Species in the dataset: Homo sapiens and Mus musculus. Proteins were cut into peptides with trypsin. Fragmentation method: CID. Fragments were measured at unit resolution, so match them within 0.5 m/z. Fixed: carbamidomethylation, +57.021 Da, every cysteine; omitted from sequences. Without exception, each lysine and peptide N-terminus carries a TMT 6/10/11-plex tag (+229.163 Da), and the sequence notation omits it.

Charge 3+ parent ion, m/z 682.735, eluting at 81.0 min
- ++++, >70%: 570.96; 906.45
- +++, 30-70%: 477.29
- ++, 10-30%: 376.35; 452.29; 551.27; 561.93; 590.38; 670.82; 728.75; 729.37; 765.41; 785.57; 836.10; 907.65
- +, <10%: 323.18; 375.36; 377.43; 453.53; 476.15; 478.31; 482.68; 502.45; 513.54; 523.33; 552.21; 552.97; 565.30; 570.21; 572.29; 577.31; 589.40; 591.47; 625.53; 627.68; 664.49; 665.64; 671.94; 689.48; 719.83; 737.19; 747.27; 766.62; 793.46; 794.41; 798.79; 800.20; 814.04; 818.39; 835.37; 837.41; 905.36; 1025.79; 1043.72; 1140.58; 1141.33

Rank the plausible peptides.
1) TISFDIPPQEVLTK, probability 0.99

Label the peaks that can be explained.
y1 (376.35); y1 isotope (377.43); y2 (477.29); y2 isotope (478.31); b7 2+ (502.45); b8 2+ (551.27); y8-H2O 2+ (561.93); y8 2+ (570.96); y3 (590.38); y3 isotope (591.47); y9 2+ (627.68); b10-H2O 2+ or b10-NH3 2+ (670.82); y4 (689.48); b11 2+ (729.37); a5 (765.41); b12 2+ (785.57); b5 (793.46); b5 isotope (794.41); b13 2+ (836.10); b6 (906.45); y7 (1043.72); y8 (1140.58)

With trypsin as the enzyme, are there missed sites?
There are none.

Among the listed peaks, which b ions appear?
b5, b6, b7, b8, b11, b12 and b13.

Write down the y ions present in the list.
y1, y2, y3, y4, y7, y8 and y9.